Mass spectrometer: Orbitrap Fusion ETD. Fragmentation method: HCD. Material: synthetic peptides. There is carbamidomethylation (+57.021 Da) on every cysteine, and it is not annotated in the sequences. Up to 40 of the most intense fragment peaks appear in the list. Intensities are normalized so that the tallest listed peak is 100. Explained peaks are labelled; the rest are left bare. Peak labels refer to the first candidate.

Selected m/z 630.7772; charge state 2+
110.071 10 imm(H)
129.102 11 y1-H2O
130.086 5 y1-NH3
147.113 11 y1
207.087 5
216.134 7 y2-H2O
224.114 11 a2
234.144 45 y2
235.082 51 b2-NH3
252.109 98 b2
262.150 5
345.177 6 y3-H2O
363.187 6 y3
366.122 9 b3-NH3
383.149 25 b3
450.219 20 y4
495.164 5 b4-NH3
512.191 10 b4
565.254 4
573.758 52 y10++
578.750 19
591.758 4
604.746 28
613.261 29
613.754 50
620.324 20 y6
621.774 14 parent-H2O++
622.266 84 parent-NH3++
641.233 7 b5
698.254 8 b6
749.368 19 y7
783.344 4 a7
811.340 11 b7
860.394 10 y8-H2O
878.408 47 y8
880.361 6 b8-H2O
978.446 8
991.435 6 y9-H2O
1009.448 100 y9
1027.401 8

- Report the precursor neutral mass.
  1259.540 Da, found by subtracting 1.00728 from the m/z and multiplying the difference by 2.

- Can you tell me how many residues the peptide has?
  11 amino acid residues.

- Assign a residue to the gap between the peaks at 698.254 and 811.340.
  Here the gap is 113.086, a match for leucine or isoleucine (L/I) with its residue mass of 113.084.

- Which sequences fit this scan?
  {"NHMEEGLSESK": "99%"}

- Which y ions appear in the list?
  y1, y2, y3, y4, y6, y7, y8, y9 and y10.

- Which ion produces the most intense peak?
  m/z 1009.448 is identified as y9, representing the last 9 residues (MEEGLSESK), charge 1+.